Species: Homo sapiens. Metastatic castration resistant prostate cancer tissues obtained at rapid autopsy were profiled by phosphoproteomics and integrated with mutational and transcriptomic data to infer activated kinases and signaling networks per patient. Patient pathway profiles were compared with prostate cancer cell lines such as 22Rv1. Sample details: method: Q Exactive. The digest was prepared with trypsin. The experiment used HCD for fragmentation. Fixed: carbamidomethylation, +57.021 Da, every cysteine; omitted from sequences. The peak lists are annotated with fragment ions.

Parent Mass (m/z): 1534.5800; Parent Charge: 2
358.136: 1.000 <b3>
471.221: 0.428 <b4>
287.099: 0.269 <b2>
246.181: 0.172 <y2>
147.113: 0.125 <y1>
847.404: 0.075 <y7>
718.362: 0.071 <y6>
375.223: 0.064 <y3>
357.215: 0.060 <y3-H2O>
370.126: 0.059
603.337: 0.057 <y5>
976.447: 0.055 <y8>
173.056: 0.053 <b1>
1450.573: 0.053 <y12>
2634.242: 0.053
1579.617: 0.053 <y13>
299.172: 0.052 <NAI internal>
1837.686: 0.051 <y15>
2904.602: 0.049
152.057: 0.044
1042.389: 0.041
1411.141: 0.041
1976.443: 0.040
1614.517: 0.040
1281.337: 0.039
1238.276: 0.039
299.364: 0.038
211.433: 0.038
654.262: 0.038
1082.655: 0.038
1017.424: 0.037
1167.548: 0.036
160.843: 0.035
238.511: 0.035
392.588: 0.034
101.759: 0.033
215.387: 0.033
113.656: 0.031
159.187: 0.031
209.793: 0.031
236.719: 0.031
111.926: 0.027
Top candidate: [Carbamyl]-ENAIEDEEEEEEEDDDEEEDDLEVK, probability 0.99
PTMs: carbamylation on the N-terminus
Calculated mass: 3067.1433 Da
Cleavages seen: 14 of 24
Source protein: Protein disulfide-isomerase A4 (PDIA4, P13667)
Position in protein: 35-59
Organism: Homo sapiens
Observed mass: 3067.145 Da
Order not fixed by the main ion series: E5-E10, D14-E17, D21-L22